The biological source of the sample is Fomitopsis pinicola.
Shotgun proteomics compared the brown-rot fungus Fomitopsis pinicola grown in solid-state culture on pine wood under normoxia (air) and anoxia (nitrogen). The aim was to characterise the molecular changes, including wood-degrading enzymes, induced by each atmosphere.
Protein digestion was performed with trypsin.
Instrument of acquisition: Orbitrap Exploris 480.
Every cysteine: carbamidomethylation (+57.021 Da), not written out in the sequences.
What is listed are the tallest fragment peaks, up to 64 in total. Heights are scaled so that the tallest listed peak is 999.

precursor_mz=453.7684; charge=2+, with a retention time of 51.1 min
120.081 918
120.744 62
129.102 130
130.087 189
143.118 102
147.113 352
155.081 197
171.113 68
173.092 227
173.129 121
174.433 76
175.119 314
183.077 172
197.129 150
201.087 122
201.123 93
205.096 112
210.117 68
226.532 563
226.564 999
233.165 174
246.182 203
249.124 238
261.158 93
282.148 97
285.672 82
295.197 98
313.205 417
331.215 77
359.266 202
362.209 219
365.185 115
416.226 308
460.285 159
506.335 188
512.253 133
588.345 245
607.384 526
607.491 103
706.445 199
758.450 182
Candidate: EAVTFLVK [near certain]
Mods: none
Molecular formula: C43H71N9O12
Precursor error: +0.0 ppm
Matched intensity: 41%
Bond coverage: 6 of 7
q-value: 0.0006
Neutral mass: 905.522 Da
Peak identities: 120.081 = imm F, 129.102 = y1-H2O, 130.087 = y1-NH3, 147.113 = y1, 173.092 = a2, 183.077 = b2-H2O, 201.087 = b2, 246.182 = y2, 282.148 = b3-H2O, 359.266 = y3, 362.209 = int TFL, 506.335 = y4, 607.384 = y5, 706.445 = y6